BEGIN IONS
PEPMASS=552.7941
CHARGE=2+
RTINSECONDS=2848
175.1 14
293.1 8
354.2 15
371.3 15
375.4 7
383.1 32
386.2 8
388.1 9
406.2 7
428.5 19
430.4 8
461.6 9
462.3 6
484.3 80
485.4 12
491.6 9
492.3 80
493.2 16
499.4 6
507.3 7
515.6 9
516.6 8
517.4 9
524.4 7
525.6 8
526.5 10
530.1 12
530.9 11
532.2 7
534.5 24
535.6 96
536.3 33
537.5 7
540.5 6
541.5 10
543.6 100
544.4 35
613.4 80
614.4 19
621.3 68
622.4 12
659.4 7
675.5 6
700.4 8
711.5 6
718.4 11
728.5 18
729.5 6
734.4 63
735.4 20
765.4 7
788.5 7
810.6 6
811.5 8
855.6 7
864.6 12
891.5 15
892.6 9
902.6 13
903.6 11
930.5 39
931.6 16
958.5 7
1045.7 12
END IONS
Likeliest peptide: [Carbamidomethyl]-RYDELPVR
ID confidence: 0.85
PTMs: carbamidomethylation on the N-terminus; Precursor mass error: +1.2 ppm; Bonds covered: 6 of 7; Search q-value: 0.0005; From protein: Probable 6-phospho-beta-glucosidase (licH, P46320); Taxon: Bacillus subtilis
Peak identities: y1 175.1, y3-NH3 354.2, y3 371.3, y4 484.3, y4 isotope 485.4, b3 492.3, b3 isotope 493.2, p-H2O++ 543.6, y5 613.4, y5 isotope 614.4, b4 621.3, b4 isotope 622.4, y6-NH3 711.5, y6 728.5, y6 isotope 729.5, b5 734.4, b5 isotope 735.4, y7 891.5, y7 isotope 892.6, b7 930.5, b7 isotope 931.6

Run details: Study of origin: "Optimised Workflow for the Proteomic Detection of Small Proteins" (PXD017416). Biological source: Bacillus subtilis subsp. subtilis str. 168. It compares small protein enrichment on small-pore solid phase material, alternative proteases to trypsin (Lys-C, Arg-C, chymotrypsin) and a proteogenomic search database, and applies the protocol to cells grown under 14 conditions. The sample: strain: 168 trp+; material: cells; extract: trypsin digest; method: LTQ Orbitrap Elite, CID. Digestion of the proteins employed trypsin. Precursors were fragmented using CID. Fragment m/z values are accurate only to about 0.5.